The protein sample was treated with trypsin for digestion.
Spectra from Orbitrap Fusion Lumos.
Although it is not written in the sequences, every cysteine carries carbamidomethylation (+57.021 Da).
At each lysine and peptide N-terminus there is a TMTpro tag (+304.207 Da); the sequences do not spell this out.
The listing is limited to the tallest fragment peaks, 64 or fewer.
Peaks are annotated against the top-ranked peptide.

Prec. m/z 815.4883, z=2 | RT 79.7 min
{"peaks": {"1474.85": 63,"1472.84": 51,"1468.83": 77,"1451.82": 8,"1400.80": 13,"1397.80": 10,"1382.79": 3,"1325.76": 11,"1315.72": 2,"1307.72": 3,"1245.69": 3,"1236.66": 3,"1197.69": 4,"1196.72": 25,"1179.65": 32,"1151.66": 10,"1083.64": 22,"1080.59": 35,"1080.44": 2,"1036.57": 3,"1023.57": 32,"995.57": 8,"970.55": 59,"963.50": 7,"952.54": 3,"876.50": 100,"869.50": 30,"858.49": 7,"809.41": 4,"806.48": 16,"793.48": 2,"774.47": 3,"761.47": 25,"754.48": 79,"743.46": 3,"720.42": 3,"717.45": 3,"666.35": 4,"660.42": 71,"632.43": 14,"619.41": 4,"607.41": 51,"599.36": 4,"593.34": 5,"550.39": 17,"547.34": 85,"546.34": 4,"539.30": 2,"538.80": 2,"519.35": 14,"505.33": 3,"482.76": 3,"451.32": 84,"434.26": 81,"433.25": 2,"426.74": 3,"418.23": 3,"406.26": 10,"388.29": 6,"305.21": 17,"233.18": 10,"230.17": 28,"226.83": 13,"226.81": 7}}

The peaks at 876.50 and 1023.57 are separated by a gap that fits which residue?
Here the gap is 147.07, a match for phenylalanine (F) with its residue mass of 147.07.

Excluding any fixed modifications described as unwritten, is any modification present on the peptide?
None.

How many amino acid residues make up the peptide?
9 amino acid residues.

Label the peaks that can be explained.
451.32	y(1)
550.39	y(2)
607.41	y(3)
754.48	y(4)
869.50	y(5)
970.55	y(6)
1083.64	y(7)
1196.72	y(8)
434.26	b(1)
547.34	b(2)
660.42	b(3)
761.47	b(4)
876.50	b(5)
1023.57	b(6)
1080.59	b(7)
1179.65	b(8)
426.74	y(5)-NH3 2+
952.54	y(6)-H2O
743.46	b(4)-H2O
858.49	b(5)-H2O
406.26	a(1)
519.35	a(2)
632.43	a(3)
995.57	a(6)
1151.66	a(8)
806.48	parent-H2O 2+
305.21	whole tag

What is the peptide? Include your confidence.
ELITDFGVK
Estimated confidence: 99%